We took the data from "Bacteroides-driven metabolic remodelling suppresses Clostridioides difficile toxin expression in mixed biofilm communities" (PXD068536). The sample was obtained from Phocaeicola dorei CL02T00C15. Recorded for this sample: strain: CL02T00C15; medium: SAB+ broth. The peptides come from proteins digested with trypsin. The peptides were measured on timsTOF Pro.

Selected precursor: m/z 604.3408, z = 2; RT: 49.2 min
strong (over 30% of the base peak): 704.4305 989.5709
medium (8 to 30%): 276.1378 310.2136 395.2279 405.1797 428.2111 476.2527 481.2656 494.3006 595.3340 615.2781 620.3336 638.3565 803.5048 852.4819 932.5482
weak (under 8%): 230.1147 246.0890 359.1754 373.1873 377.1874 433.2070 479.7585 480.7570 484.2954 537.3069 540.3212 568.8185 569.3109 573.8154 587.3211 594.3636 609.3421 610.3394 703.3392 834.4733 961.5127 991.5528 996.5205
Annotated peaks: y6 at 704.43 | y9 at 989.57 | y7 at 803.50 | y3 at 395.23 | b3 at 276.14 | b4 at 405.18 | p-H2O++ at 595.33 | y4 at 494.30 | internal VPL at 310.21 | y8 at 932.55 | internal FGEV at 433.21 | y10++ at 568.82
Likeliest peptide: AFGEVPLVTFK
Match confidence: very high
Theoretical neutral mass: 1206.6649 Da | Mass error: +1.8 ppm | Backbone bonds with an ion: 7 of 10 | Observed mass: 1206.667 Da